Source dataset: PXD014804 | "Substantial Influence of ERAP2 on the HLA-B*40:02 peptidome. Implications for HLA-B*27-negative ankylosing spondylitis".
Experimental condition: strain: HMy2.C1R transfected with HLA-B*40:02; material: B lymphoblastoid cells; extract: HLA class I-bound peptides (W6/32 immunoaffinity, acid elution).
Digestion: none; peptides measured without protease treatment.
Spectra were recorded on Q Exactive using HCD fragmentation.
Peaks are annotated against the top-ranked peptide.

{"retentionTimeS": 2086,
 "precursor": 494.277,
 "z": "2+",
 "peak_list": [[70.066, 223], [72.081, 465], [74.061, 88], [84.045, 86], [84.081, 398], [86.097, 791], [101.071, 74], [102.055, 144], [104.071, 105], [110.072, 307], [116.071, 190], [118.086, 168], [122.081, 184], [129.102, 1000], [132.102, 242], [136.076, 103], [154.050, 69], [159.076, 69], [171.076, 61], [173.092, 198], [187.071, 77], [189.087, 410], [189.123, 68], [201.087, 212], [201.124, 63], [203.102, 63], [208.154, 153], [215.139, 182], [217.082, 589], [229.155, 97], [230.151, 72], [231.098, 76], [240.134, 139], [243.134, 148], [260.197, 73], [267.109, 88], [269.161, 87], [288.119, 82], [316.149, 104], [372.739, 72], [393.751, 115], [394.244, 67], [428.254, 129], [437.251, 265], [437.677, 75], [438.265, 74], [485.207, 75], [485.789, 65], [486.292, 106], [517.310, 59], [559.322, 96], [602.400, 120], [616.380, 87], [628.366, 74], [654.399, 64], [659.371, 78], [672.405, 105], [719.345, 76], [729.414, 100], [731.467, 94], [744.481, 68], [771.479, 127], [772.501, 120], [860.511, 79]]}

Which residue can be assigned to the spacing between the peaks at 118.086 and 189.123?
The spacing comes out at 71.037. That corresponds to alanine (A), residue mass 71.037.

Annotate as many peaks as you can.
mz,ion
72.081,Imm-V
84.045,Imm-E-H2O
84.081,Imm-K-NH3
86.097,Imm-L/I
101.071,Imm-Q
102.055,Imm-E
118.086,y1
189.087,a2
189.123,y2
217.082,b2
316.149,b3
559.322,y5
672.405,y6
771.479,y7

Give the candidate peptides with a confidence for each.
#1 SEVLKQNAV [99%]